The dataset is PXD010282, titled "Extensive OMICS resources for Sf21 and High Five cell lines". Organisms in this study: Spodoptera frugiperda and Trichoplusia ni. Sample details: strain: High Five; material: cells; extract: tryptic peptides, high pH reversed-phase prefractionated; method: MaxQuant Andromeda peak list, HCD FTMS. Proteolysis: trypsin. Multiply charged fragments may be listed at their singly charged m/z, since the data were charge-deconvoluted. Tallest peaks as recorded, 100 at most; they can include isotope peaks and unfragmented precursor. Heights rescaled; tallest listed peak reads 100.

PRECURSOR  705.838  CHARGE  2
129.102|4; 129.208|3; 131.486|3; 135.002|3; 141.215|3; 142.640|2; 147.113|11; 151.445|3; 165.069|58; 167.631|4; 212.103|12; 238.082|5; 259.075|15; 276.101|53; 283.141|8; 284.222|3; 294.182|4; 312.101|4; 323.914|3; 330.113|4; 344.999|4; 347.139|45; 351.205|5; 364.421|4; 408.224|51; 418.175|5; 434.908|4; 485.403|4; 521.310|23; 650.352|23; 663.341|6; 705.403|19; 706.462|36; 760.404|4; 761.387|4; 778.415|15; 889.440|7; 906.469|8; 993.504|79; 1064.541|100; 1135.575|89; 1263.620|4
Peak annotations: 147.113 (y1 +K) | 294.182 (y2 +F) | 351.205 (y3 +G) | 408.224 (y4 +G) | 521.310 (y5 +I) | 650.352 (y6 +E) | 778.415 (y7 +Q) | 906.469 (y8 +Q) | 993.504 (y9 +S) | 1064.541 (y10 +A) | 1135.575 (y11 +A) | 276.101 (b2 +M[Oxidation]Q) | 347.139 (b3 +A) | 418.175 (b4 +A) | 129.102 (y1-H2O) | 760.404 (y7-H2O) | 761.387 (y7-NH3) | 889.440 (y8-NH3) | 212.103 (b2-CH4SO) | 259.075 (b2-NH3) | 283.141 (b3-CH4SO) | 330.113 (b3-NH3)
Matches:
* M[Oxidation]QAASQQEIGGFK, high, 99%
Molecular formula: C59H95N17O21S
Bond coverage: 11 of 12
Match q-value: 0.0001
Species: Trichoplusia ni
Measured neutral mass: 1409.661 Da